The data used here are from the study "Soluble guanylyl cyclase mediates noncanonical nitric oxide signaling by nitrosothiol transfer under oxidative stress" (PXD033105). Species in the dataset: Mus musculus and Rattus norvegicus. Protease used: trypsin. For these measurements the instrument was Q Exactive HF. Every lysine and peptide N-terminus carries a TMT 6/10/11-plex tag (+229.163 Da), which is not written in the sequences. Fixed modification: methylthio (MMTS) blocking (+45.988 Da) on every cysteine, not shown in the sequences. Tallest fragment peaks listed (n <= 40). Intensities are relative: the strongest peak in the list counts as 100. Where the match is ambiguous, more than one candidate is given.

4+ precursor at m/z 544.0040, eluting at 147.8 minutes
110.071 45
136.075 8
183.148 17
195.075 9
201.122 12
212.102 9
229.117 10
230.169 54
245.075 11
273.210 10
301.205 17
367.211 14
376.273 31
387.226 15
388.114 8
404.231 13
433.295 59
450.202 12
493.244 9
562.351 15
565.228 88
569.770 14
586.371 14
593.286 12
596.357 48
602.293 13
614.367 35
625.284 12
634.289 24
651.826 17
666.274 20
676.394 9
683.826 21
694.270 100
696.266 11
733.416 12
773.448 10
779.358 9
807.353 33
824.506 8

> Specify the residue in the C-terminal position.
Lysine [K].

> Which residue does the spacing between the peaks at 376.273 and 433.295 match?
The interval measures 57.022 and matches glycine (G), residue mass 57.021.

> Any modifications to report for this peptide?
Yes, list oxidation on M9.

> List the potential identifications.
ACDELVEEM(+15.99)EHYGK (almost certain)

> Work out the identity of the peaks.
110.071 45 immonium H
136.075 8 immonium Y
183.148 17 n/a
195.075 9 n/a
201.122 12 int. VE-CO
212.102 9 n/a
229.117 10 int. VE
230.169 54 tag ion
245.075 11 int. DE
273.210 10 a1
301.205 17 b1
367.211 14 y4²⁺
376.273 31 y1
387.226 15 n/a
388.114 8 n/a
404.231 13 n/a
433.295 59 y2
450.202 12 b2
493.244 9 n/a
562.351 15 n/a
565.228 88 b3
569.770 14 y7²⁺
586.371 14 n/a
593.286 12 n/a
596.357 48 y3
602.293 13 y8-CH4SO²⁺
614.367 35 n/a
625.284 12 y8-H2O²⁺
634.289 24 y8²⁺
651.826 17 y9-CH4SO²⁺
666.274 20 a4
676.394 9 n/a
683.826 21 y9²⁺
694.270 100 b4
696.266 11 n/a
733.416 12 y4
773.448 10 n/a
779.358 9 a5
807.353 33 b5
824.506 8 n/a

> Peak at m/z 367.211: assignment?
Ion y4²⁺ is the peak at m/z 367.211: the last 4 residues (HYGK), charge 2+.

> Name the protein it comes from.
Procollagen-lysine,2-oxoglutarate 5-dioxygenase 2 (Plod2, Q9R0B9, Mus musculus), residues 575 to 588 (not unique: other genes encoding it, 1).